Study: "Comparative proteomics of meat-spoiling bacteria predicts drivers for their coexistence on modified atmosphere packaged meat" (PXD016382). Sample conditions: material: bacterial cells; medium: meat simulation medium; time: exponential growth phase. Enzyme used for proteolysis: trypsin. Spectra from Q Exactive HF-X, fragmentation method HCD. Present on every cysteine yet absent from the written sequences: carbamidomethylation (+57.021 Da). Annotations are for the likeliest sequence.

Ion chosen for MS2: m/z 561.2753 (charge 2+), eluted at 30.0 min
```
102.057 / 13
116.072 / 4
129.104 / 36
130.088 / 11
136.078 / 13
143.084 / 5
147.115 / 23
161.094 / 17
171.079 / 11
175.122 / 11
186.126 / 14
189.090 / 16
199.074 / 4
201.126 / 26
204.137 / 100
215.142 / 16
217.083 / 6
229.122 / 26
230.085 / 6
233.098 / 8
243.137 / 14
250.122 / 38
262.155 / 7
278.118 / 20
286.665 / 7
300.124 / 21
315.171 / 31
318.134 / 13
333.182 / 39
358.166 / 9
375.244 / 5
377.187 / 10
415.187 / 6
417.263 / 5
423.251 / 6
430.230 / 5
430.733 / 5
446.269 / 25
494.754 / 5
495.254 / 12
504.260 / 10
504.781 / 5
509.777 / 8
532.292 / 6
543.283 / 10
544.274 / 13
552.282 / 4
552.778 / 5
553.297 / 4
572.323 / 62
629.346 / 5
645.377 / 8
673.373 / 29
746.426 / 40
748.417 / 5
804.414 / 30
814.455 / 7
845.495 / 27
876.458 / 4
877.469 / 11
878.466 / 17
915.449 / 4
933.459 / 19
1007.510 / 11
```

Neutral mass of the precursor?
Computed: 1120.536 Da. Method: (m/z − 1.00728) × 2.

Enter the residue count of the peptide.
10 amino acid residues.

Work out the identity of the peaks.
102.06 imm(E)
161.09 a2
171.08 b2-H2O
175.12 y1
189.09 b2
262.16 y2
286.67 y5^2
300.12 b3-H2O
318.13 b3
572.32 y5
673.37 y6
804.41 y7
915.45 y8-H2O
933.46 y8

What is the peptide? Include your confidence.
TSEMTPNVSR
Confidence: 0.99
Probable second peptide in the scan: NYVTLDNKR (2+), giving b2 278.12, b3 377.19, y3 417.26, y4 532.29, y5 645.38, y6 746.43, y7 845.50